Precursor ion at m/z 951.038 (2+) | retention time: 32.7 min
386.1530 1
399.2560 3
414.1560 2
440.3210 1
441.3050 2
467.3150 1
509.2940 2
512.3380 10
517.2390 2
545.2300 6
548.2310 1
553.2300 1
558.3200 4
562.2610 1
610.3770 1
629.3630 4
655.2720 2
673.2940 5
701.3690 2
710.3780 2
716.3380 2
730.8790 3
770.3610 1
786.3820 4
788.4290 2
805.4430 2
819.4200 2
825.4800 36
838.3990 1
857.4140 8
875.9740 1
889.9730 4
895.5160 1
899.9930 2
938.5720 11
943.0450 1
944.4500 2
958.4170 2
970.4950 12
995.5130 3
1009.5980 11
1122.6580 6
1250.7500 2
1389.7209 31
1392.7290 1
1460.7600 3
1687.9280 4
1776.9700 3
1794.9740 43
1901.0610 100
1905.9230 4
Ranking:
* TLLLAPPSISAHPEVLDK (confidence 0.60)
Precursor neutral mass: 1900.061 Da
Peaks accounted for: p = 1901.0610; y13 = 1389.7209; b5 = 512.3380; y14 = 1460.7600; y14^2 = 730.8790; y9 = 995.5130; y7-18 = 819.4200; b4 = 441.3050

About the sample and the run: Derived from Periconia digitata. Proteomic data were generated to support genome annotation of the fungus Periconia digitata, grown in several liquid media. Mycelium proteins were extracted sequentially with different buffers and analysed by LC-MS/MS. The sample: strain: Y3 (CNCM I-4278); material: mycelium. Proteins were cut into peptides with trypsin. Data were collected on timsTOF Pro.